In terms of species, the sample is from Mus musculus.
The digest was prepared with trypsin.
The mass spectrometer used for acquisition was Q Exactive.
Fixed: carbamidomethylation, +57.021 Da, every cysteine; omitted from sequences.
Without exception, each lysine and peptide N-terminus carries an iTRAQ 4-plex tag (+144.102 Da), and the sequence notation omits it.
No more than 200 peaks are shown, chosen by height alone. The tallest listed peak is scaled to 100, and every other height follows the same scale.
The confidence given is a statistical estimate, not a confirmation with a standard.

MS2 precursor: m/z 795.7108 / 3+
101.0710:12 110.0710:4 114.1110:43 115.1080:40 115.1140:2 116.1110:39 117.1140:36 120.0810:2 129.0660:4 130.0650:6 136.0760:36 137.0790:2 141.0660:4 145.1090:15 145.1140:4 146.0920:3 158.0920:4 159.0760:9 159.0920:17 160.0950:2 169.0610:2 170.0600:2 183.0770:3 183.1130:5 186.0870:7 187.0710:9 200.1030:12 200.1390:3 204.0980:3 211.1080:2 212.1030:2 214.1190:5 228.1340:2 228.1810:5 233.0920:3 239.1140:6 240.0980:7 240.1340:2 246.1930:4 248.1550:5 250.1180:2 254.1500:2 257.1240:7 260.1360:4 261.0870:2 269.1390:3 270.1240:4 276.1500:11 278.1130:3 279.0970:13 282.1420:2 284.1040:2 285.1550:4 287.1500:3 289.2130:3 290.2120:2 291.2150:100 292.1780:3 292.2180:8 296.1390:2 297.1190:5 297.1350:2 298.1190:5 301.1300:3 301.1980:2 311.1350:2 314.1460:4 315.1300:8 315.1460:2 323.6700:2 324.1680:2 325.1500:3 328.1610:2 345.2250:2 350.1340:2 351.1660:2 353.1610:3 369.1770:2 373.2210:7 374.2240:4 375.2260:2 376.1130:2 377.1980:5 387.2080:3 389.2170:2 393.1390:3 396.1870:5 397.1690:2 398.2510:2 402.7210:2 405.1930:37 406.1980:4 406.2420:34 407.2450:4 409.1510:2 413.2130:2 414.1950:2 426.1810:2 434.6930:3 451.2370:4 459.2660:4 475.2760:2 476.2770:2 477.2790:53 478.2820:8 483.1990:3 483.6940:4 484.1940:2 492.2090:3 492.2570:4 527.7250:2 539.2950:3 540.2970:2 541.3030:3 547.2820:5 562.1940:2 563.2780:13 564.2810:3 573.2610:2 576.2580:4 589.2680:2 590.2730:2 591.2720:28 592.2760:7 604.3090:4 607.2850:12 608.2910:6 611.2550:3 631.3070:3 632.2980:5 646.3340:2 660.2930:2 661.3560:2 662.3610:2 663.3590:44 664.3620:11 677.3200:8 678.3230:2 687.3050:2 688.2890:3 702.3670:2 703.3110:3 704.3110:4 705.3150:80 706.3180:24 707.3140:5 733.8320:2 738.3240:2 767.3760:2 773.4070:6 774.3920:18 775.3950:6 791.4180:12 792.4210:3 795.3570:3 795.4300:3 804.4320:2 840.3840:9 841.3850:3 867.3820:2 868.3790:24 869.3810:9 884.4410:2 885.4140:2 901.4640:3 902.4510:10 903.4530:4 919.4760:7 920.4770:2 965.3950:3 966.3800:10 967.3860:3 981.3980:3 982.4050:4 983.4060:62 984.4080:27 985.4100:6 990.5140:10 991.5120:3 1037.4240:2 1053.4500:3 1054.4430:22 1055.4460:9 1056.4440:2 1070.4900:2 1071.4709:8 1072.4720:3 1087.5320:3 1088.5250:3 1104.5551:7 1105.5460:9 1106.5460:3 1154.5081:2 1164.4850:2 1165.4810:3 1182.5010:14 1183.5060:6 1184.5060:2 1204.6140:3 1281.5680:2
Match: MEWNYDAQVNAQQWADK
Confidence in the match: high
Next best: nothing close
Chemical formula: C100[13C]6H153N27[15N]2O32S
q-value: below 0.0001
Precursor neutral mass: 2384.111 Da
Fragment matches: [(291.2150, "y1"), (406.2420, "y2"), (477.2790, "y3"), (663.3590, "y4"), (791.4180, "y5"), (919.4760, "y6"), (990.5140, "y7"), (1104.5551, "y8"), (276.1500, "b1"), (405.1930, "b2"), (591.2720, "b3"), (705.3150, "b4"), (868.3790, "b5"), (983.4060, "b6"), (1054.4430, "b7"), (1182.5010, "b8"), (1281.5680, "b9"), (389.2170, "y2-17"), (459.2660, "y3-18"), (646.3340, "y4-17"), (323.6700, "y4-17^2+"), (773.4070, "y5-18"), (774.3920, "y5-17"), (387.2080, "y5-18^2+"), (901.4640, "y6-18"), (902.4510, "y6-17"), (451.2370, "y6-18^2+"), (1087.5320, "y8-17"), (573.2610, "b3-18"), (687.3050, "b4-18"), (688.2890, "b4-17"), (965.3950, "b6-18"), (966.3800, "b6-17"), (1037.4240, "b7-17"), (1164.4850, "b8-18"), (1165.4810, "b8-17"), (248.1550, "a1"), (377.1980, "a2"), (563.2780, "a3"), (677.3200, "a4"), (840.3840, "a5"), (1154.5081, "a8"), (158.0920, "internal NA-28"), (159.0760, "internal DA-28"), (186.0870, "internal NA"), (187.0710, "internal DA"), (200.1030, "internal AQ"), (200.1390, "internal QV-28"), (214.1190, "internal VN"), (228.1340, "internal QV"), (250.1180, "internal NY-28"), (257.1240, "internal QQ"), (278.1130, "internal NY"), (279.0970, "internal YD"), (285.1550, "internal VNA"), (287.1500, "internal QW-28"), (301.1300, "internal WN"), (314.1460, "internal NAQ"), (315.1300, "internal DAQ"), (315.1460, "internal QW"), (328.1610, "internal AQQ"), (350.1340, "internal YDA"), (393.1390, "internal NYD"), (413.2130, "internal AQVN"), (101.0710, "imm Q"), (136.0760, "imm Y"), (159.0920, "imm W"), (145.1090, "cleaved tag"), (114.1110, "reporter ion"), (115.1080, "reporter ion"), (115.1140, "reporter ion"), (116.1110, "reporter ion"), (117.1140, "reporter ion"), (137.0790, "imm Y isotope"), (160.0950, "imm W isotope"), (292.2180, "y1 isotope"), (406.1980, "b2 isotope"), (407.2450, "y2 isotope"), (478.2820, "y3 isotope"), (564.2810, "a3 isotope"), (592.2760, "b3 isotope"), (664.3620, "y4 isotope"), (678.3230, "a4 isotope"), (706.3180, "b4 isotope"), (775.3950, "y5-17 isotope"), (792.4210, "y5 isotope"), (841.3850, "a5 isotope"), (869.3810, "b5 isotope"), (903.4530, "y6-17 isotope"), (920.4770, "y6 isotope"), (967.3860, "b6-17 isotope"), (984.4080, "b6 isotope"), (985.4100, "b6 2nd isotope"), (991.5120, "y7 isotope"), (1055.4460, "b7 isotope"), (1056.4440, "b7 2nd isotope"), (1183.5060, "b8 isotope"), (1184.5060, "b8 2nd isotope")]